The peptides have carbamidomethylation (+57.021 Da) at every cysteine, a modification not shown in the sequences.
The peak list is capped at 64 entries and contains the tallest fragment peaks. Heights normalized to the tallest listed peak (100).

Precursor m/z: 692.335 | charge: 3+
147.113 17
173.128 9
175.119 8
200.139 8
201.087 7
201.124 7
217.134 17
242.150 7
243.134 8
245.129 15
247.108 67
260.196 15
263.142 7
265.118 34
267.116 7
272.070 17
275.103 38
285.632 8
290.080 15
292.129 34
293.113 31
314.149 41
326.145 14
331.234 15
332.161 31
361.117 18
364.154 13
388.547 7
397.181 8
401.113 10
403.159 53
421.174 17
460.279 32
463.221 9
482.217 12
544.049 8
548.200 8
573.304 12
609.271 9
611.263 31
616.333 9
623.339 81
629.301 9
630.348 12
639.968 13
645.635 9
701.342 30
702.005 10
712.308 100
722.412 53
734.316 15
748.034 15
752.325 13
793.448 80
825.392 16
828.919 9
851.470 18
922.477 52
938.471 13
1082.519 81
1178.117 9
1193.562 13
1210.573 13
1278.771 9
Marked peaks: y1 +K at 147.11 | y2 +L at 260.20 | y3 +A at 331.23 | y4 +E at 460.28 | y5 +Y at 623.34 | y6 +V at 722.41 | y7 +A at 793.45 | y8 +E at 922.48 | y9 +C at 1082.52 | y10 +Q at 1210.57 | b2 +EY at 293.11 | b3 +Q at 421.17 | b6 +PFS at 752.33 | y10-NH3 at 1193.56 | b2-H2O at 275.10 | b3-H2O at 403.16 | b6-H2O at 734.32 | a2 at 265.12 | int SL-CO at 173.13 | int EA at 201.09 | int SL at 201.12 | int PF-CO at 217.13 | int LQ at 242.15 | int PF at 245.13 | int CE-H2O at 272.07 | int CE at 290.08 | int YQ at 292.13 | int PFS-H2O at 314.15 | int PFS at 332.16 | int CEA at 361.12 | int EAVY at 463.22 | int PFSLQ at 573.30
Proposed peptides:
  EYQPFSLQCEAVYEALK (99%)
Modified residues: only the fixed ones
Share of listed intensity explained: 63%
Cleavages seen: 13 of 16
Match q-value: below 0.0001
Source protein: Integrin alpha-5 (Itga5, P11688)
Protein positions: 953-969
Organism: Mus musculus
Precursor neutral mass: 2073.983 Da
Residues the ladder does not order: E1-Y2, P4-S6

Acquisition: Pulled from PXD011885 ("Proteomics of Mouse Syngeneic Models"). The sample under study is from Mus musculus. Experimental condition: strain: LLCsr; tumor type: lung cancer; extract: membrane-enriched fraction. Protease used: trypsin. Acquisition: HCD on Q Exactive.